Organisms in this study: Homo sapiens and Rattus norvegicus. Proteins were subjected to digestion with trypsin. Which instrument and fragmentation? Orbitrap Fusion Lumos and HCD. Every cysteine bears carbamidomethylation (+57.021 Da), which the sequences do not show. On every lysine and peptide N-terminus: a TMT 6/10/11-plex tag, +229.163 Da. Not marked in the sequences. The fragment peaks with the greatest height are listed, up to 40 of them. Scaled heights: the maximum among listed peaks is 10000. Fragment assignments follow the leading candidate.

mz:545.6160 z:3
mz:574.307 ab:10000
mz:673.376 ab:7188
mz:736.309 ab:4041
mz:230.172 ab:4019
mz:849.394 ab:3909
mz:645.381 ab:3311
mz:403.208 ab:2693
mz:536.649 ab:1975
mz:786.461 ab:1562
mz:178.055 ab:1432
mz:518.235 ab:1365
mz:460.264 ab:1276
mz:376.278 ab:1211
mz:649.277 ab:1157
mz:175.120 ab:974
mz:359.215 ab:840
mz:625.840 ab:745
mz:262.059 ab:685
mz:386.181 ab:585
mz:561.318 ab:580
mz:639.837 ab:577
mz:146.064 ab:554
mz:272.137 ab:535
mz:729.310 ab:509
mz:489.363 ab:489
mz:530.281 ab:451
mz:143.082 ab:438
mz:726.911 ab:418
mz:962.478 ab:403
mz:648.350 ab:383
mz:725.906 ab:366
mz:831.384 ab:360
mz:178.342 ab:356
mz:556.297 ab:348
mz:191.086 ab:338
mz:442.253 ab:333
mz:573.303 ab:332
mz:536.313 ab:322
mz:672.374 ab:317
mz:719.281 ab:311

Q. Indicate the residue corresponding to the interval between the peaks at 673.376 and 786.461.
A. Delta = 113.085; match: leucine or isoleucine (L/I) (residue mass 113.084).

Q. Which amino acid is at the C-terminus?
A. Arginine [R].

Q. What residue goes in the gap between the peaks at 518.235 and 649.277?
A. A difference of 131.042 is observed; it matches methionine (M), residue mass 131.040.

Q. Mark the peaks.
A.
175.12: y1
230.17: tag ion
272.14: y2-NH3
359.22: b1
386.18: y3-NH3
403.21: y3
442.25: b2-H2O
460.26: b2
518.24: y4
556.30: b3-H2O
574.31: b3
645.38: a4
649.28: y5
673.38: b4
719.28: y6-NH3
736.31: y6
786.46: b5
831.38: y7-H2O
849.39: y7
962.48: y8

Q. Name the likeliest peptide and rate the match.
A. {"ETNVILSMDNNR": 0.99}

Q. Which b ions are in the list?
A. b1, b2, b3, b4 and b5.

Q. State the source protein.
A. Keratin, type II cytoskeletal 1 (KRT1, P04264, Homo sapiens), residues 332 to 343.